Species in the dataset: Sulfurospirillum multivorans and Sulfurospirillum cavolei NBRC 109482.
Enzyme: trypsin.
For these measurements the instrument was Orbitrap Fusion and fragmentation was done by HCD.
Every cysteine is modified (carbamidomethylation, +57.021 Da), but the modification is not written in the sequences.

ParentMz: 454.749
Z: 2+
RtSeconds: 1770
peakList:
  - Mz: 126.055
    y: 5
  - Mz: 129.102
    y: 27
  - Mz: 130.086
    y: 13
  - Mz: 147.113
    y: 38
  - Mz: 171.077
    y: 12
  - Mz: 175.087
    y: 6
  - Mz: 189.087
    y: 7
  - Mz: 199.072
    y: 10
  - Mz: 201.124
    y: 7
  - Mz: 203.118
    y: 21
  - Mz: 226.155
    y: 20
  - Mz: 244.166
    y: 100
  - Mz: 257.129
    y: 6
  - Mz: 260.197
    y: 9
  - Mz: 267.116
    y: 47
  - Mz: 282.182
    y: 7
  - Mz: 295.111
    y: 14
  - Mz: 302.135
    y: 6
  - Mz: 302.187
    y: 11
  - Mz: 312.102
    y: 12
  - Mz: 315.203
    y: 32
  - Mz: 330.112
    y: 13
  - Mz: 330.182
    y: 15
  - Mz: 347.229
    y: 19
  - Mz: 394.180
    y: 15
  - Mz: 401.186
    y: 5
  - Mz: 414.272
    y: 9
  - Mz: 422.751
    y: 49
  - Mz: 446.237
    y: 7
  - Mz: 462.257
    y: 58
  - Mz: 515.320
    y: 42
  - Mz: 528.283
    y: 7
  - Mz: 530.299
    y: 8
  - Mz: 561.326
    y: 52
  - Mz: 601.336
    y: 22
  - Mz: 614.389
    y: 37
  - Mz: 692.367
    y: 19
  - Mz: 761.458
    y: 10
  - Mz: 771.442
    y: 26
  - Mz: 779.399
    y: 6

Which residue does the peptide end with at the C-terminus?
K, that is, lysine.

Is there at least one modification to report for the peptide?
Yes, record oxidation on M1.

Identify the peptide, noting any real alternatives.
M(ox)FVTVAPK [firm]

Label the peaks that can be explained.
129.10: y1-H2O+, 130.09: y1-NH3+, 147.11: y1+, 201.12: VT internal, 226.16: y2-H2O+, 244.17: y2+, 267.12: a2+, 295.11: b2+, 315.20: y3+, 330.18: b3-CH4SO+, 394.18: b3+, 414.27: y4+, 422.75: parent-CH4SO++, 446.24: parent-NH3++, 515.32: y5+, 530.30: b5-CH4SO+, 601.34: b6-CH4SO+, 614.39: y6+, 761.46: y7+
Further peaks fit a co-eluting peptide: ESMVDSIK (2+, m/z 454.72): 260.20: y2+, 347.23: y3+, 462.26: y4+, 561.33: y5+, 692.37: y6+, 779.40: y7+